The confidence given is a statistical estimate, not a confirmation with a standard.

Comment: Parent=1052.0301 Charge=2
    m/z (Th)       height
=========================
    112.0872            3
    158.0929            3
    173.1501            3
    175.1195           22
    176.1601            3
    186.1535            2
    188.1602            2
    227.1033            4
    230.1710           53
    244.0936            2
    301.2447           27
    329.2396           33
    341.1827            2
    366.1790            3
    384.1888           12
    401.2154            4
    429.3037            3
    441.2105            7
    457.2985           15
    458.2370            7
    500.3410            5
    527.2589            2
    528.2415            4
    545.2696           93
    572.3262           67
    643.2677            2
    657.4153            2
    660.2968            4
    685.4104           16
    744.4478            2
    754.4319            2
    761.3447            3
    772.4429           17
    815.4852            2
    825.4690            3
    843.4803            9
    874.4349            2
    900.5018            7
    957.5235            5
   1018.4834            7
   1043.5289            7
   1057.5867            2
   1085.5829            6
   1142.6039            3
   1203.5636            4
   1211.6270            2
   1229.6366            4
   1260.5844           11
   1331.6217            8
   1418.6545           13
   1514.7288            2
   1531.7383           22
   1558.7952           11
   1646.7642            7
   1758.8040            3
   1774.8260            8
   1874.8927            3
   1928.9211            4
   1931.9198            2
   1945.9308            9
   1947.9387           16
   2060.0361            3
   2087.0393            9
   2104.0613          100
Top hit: [TMT6plex]-VQDLSAGGQGSLTDSGPER (0.99)
Formula: C83[13C]4H144N25[15N]O34
Calculated mass: 2102.0443 Da
Intensity explained: 76%
Precursor neutral mass: 2102.046 Da
Matched peaks:
175.1195: y1
401.2154: y3
458.2370: y4
545.2696: y5
660.2968: y6
761.3447: y7
874.4349: y8
1018.4834: y10
1203.5636: y12
1260.5844: y13
1331.6217: y14
1418.6545: y15
1531.7383: y16
1646.7642: y17
1774.8260: y18
329.2396: b1
457.2985: b2
572.3262: b3
685.4104: b4
772.4429: b5
843.4803: b6
900.5018: b7
957.5235: b8
1085.5829: b9
1142.6039: b10
1229.6366: b11
1558.7952: b14
158.0929: y1-NH3
384.1888: y3-NH3
441.2105: y4-NH3
527.2589: y5-H2O
528.2415: y5-NH3
643.2677: y6-NH3
754.4319: b5-H2O
825.4690: b6-H2O
1211.6270: b11-H2O
301.2447: a1
429.3037: a2
657.4153: a4
744.4478: a5
815.4852: a6
1057.5867: a9
1043.5289: p-NH3(2+)
227.1033: int PE
244.0936: int QD
112.0872: immonium R-NH3
230.1710: tag ion

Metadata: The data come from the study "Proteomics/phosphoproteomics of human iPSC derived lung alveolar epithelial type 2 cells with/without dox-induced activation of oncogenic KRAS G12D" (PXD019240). Derived from Homo sapiens. Sample details: strain: iPSC line with NKX2-1 GFP and SFTPC tdTomato reporters; material: iPSC-derived alveolar epithelial type 2 cells; genotype: doxycycline-inducible KRAS G12D in AAVS1; extract: whole proteome; tmt mix: doxycycline vs vehicle. Digestion was done with trypsin. The peptides were measured on Q Exactive HF-X. The peak lists were processed by MaxQuant, which moves fragments of known charge to their 1+ m/z.